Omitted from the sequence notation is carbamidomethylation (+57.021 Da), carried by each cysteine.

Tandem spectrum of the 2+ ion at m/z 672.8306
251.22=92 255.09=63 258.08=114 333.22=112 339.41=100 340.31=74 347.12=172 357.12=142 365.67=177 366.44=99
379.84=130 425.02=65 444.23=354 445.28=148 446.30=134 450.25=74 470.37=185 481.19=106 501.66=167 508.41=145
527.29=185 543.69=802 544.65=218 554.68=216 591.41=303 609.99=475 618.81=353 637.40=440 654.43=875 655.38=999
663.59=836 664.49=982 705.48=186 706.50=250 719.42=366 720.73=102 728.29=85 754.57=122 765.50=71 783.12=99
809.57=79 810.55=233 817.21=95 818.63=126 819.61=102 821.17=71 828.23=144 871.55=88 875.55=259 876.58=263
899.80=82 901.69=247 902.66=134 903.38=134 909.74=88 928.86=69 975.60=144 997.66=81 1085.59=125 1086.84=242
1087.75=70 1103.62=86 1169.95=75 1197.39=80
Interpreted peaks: 347.12 -> y3; 357.12 -> b3; 444.23 -> y4; 445.28 -> y4 isotope; 470.37 -> b4; 527.29 -> b5; 591.41 -> y5; 663.59 -> p-H2O^2+; 719.42 -> y6; 754.57 -> b7; 818.63 -> y7; 875.55 -> y8; 901.69 -> b8; 902.66 -> b8 isotope; 1085.59 -> y10-H2O; 1103.62 -> y10
Best hit: (+26.02)-SQDLGVQFPGDR (85%)
Modifications: an acetaldehyde adduct on the N-terminus
Calculated mass: 1343.6470 Da
Precursor error: -0.2 ppm
Share of listed intensity explained: 28%
From protein: Protein capicua homolog (CIC, Q96RK0)
Residues: 227-238
Order not shown by the fragments: S1-Q2, G10-R12

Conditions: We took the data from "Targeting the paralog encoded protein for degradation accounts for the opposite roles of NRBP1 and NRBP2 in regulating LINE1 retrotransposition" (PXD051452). The sample under study is from Homo sapiens. Conditions of this sample: strain: MCF-7; material: cells; extract: immunoprecipitate, in-gel trypsin digest. Proteolysis was carried out with trypsin. Expect fragment mass errors of up to 0.5 m/z.